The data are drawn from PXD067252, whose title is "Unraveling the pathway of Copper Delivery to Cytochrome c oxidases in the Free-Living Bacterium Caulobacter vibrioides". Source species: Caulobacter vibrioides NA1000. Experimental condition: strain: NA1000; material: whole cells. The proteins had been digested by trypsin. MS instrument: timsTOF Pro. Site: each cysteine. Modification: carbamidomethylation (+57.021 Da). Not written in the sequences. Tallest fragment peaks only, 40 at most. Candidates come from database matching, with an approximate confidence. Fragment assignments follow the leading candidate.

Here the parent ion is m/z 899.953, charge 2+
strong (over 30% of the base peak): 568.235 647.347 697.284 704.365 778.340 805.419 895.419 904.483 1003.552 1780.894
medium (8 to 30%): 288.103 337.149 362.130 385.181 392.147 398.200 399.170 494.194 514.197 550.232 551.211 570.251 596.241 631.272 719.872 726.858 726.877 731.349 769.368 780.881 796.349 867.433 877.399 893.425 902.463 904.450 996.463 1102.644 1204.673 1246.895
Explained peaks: 647.35 [y7+], 704.37 [y8+ +G], 805.42 [y9+ +T], 904.48 [y10+ +V], 1003.55 [y11+ +V], 392.15 [b3+ +DFE], 596.24 [b5+ +GF], 697.28 [b6+ +T], 796.35 [b7+ +V], 895.42 [b8+ +V], 778.34 [b7-H2O+], 877.40 [b8-H2O+]
First choice: DFEGFTVVVTGGSTGLGR (prob. 90%)
PTMs: none; Calculated monoisotopic mass: 1797.8897 Da; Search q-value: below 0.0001; Organism: Caulobacter vibrioides; Order not shown by the fragments: D1-E3, G4-F5, G12-R18